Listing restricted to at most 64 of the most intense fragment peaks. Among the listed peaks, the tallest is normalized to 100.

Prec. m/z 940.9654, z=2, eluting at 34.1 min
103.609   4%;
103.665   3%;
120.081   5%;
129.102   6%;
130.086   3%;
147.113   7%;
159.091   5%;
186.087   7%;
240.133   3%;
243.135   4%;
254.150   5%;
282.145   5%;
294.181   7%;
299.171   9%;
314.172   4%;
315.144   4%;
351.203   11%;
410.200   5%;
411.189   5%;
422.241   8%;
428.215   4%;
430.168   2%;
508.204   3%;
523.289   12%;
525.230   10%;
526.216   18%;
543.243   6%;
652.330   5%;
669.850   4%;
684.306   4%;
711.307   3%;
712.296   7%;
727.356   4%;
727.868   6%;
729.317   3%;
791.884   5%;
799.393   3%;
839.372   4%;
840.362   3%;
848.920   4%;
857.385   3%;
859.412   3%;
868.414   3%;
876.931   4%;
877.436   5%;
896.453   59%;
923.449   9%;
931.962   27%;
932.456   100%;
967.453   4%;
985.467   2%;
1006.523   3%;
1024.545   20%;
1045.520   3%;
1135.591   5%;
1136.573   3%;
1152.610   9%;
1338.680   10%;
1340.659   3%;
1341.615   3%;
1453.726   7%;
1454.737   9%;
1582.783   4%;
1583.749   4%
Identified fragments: parent-NH3(2+) = 932.456, y8 = 896.453, parent-H2O(2+) = 931.962, y9 = 1024.545, b5-NH3 = 526.216, y5 = 523.289, y3 = 351.203, b5-H2O = 525.230, y11 = 1338.680, b3 = 299.171, y12 iso1 = 1454.737, y10 = 1152.610, y4 = 422.241, y12 = 1453.726, b6-NH3 = 712.296, b2 = 186.087, y2 = 294.181, y1 = 147.113, y1-H2O = 129.102, b5 = 543.243, F immonium = 120.081, y6 = 652.330, y10-NH3 = 1135.591, W immonium = 159.091, b4-NH3 = 411.189, b3-NH3 = 282.145, b4-H2O = 410.200, y15(2+) iso1 = 877.436, y13(2+) = 791.884, y11(2+) = 669.850, y12(2+) = 727.356, b8-H2O = 967.453, b7-H2O = 839.372, b4 = 428.215, int WQ = 315.144, int IE = 243.135, y15(2+) = 876.931, b7 = 857.385, b7-NH3 = 840.362, b6 = 729.317, b6-H2O = 711.307, b15-NH3(2+) = 859.412, y9-H2O = 1006.523, y1-NH3 = 130.086, y7 = 799.393, y15-NH3(2+) = 868.414, b11-NH3 = 1341.615, b8 = 985.467
Matches:
* QGIEDWQKPFETAGFK, confident
Monoisotopic mass: 1879.9105 Da
Error: +3.1 ppm
Species: Cellulophaga lytica
Observed mass: 1879.916 Da

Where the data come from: The study's record names Cellulophaga lytica and Pseudosulfitobacter pseudonitzschiae. Conditions of this sample: material: cells from agar colonies; medium: RMAR agar (1.2% agar). The protease here was trypsin. Instrument: Orbitrap Exploris 480 (fragmentation by HCD).